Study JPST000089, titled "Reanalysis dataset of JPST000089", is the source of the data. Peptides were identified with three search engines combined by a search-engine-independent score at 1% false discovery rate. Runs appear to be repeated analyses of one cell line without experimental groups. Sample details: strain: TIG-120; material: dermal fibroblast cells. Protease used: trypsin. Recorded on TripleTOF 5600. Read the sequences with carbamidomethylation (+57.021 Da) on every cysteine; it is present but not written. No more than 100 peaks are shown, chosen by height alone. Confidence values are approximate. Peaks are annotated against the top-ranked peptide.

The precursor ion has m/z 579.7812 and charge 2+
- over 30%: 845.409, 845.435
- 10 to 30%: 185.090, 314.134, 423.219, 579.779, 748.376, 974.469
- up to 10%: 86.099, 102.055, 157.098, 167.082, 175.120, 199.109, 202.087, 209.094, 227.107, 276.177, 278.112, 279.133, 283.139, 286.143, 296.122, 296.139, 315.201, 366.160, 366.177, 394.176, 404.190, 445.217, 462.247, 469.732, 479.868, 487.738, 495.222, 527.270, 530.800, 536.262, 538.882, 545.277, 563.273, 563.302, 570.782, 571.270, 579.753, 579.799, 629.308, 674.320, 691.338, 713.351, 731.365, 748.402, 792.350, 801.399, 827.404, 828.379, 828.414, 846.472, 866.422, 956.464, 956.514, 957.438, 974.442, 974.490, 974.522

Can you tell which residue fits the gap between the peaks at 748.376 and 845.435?
They sit 97.059 apart, and that matches proline (P) (residue mass 97.053).

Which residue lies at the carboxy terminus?
That is arginine (R).

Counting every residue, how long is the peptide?
10 residues.

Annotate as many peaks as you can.
175.12 y1 +R; 462.25 y3 +WT; 563.30 y4 +T; 748.38 y6 +GQ; 845.44 y7 +P; 423.22 y7^2; 974.47 y8 +E; 487.74 y8^2; 536.26 y9^2 +P; 185.09 b2 +SP; 314.13 b3 +E; 445.22 y3-NH3; 545.28 y4-H2O; 674.32 y5-NH3; 366.18 y6-NH3^2; 827.40 y7-H2O; 956.46 y8-H2O; 957.44 y8-NH3; 527.27 y9-H2O^2; 167.08 b2-H2O; 296.12 b3-H2O; 157.10 a2; 286.14 a3; 570.78 precursor-H2O^2; 571.27 precursor-NH3^2; 579.78 precursor^2; 283.14 internal PGQ; 102.06 E immonium; 828.41 y7-H2O+i

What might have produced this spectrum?
SPEPGQTWTR
Posterior probability: 0.99
Other candidates: n/a

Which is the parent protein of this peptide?
Neuroblast differentiation-associated protein AHNAK (AHNAK, Q09666), residues 93 to 102.

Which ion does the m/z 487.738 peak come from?
It is y8^2 at m/z 487.738: the last 8 residues (EPGQTWTR), charge 2+.

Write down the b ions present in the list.
b2 and b3.

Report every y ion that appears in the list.
y1, y3, y4, y6, y7, y8 and y9.